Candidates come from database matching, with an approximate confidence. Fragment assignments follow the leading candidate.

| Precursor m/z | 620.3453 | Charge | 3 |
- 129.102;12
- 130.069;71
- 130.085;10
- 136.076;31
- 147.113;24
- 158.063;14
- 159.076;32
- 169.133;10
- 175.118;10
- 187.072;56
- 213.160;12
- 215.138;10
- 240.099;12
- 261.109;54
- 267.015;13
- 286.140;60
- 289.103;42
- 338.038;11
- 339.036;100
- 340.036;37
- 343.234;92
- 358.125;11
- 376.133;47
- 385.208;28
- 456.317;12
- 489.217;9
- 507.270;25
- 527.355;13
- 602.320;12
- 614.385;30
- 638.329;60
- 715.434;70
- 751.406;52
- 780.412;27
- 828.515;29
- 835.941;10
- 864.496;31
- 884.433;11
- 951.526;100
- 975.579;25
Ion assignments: 147.113: y1, 343.234: y3, 456.317: y4, 527.355: y5, 614.385: y6, 715.434: y7, 828.515: y8, 975.579: y9, 187.072: b2, 286.140: b3, 385.208: b4, 884.433: b8, 129.102: y1-H2O, 130.085: y1-NH3, 159.076: a2
Rank 1: DAVVIEQEFLTSALPVK, confident
Mods: none; Chemical formula: C85H139N19O27; Calculated monoisotopic mass: 1858.0088 Da; Mass error: +2.8 ppm; Share of listed intensity explained: 38%; Cleavages seen: 11 of 16; Neutral mass: 1858.014 Da; Order not shown by the fragments: D1-A2, I5-E8, P15-V16

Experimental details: Source organism: Nematostella vectensis. Proteolysis: trypsin. Fragmentation was carried out by HCD, with Q Exactive as the instrument.